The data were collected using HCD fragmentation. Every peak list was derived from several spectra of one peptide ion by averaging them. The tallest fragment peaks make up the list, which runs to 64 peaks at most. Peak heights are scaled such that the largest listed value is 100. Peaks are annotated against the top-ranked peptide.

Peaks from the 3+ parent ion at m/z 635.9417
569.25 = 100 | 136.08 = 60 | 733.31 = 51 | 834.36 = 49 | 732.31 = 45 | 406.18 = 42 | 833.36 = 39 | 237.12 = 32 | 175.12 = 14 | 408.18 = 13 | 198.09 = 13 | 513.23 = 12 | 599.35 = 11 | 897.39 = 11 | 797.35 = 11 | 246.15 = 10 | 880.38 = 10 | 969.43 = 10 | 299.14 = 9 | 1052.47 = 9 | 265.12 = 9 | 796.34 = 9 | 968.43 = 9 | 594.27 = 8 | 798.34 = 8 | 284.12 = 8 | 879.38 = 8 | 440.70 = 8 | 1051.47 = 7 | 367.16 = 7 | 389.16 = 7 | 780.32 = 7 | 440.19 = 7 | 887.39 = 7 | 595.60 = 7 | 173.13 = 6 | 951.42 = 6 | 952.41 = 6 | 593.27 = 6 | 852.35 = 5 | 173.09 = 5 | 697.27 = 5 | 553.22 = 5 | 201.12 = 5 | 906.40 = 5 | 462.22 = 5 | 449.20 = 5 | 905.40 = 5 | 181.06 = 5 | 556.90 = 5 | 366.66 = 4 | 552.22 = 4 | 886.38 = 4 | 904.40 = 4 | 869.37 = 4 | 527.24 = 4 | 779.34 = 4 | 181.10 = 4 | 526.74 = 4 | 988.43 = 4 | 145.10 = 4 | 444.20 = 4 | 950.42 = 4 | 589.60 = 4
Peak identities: y1 +R (175.12) | y2 +A (246.15) | y3 +C(cam) (406.18) | y4 +Y (569.25) | y5 +Y (732.31) | y5++ (366.66) | y6 +T (833.36) | y7 +A (904.40) | b2 +VT (201.12) | y3-NH3 (389.16) | y4-NH3 (552.22) | y7-H2O (886.38) | a2 (173.13) | internal TA-CO (145.10) | internal TA (173.09) | internal TY-CO (237.12) | internal TY (265.12) | internal DPA (284.12) | imm Y (136.08) | y7 13C (905.40) | y7 13C2 (906.40)
Rank 1: VTNM(cam)DPADTATYYC(cam)AR
Reliability: highly likely, 95%
Residues whose order the peaks leave open: V1-T2, N3-T9